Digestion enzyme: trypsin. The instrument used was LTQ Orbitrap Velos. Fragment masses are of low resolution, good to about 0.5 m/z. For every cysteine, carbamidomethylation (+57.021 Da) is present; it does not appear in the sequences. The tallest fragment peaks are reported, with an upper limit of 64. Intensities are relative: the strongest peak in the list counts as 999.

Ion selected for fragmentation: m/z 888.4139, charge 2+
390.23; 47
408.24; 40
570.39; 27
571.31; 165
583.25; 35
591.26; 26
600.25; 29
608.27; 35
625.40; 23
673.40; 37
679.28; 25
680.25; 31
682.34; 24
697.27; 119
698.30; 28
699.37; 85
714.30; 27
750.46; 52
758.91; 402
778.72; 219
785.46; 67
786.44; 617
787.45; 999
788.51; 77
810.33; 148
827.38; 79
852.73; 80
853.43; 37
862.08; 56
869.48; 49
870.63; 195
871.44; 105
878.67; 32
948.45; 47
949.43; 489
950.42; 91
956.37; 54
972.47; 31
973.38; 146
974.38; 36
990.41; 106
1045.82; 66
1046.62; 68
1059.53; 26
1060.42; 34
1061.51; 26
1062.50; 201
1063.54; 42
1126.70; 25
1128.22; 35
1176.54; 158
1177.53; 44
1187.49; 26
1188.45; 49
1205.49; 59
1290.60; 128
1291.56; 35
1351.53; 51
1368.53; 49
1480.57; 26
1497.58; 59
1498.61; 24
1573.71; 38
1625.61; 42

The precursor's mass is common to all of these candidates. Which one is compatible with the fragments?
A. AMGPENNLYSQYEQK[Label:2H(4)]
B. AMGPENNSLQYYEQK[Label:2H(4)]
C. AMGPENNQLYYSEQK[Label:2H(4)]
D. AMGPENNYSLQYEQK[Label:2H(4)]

Option A.

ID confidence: very strong
Matched peaks:
787.45: y13(2+)
786.44: y6
949.43: y7
758.91: y12(2+)
1062.50: y8
571.31: y4
1176.54: y9
810.33: b8-17
973.38: b9-17
1290.60: y10
697.27: b7-17
990.41: b9
950.42: y7 13C
699.37: y5
827.38: b8
1205.49: b11
1497.58: b13
1351.53: b12-17
1368.53: b12
1188.45: b11-17
390.23: y3-18
1625.61: b14
1063.54: y8 13C
408.24: y3
1573.71: y13
974.38: b9-17 13C
583.25: b6-17
1291.56: y10 13C
1060.42: b10-17
972.47: b9-18
600.25: b6
698.30: b7-17 13C
714.30: b7
1061.51: b10-17 13C
1059.53: b10-18
1480.57: b13-17
1187.49: b11-18
682.34: y5-17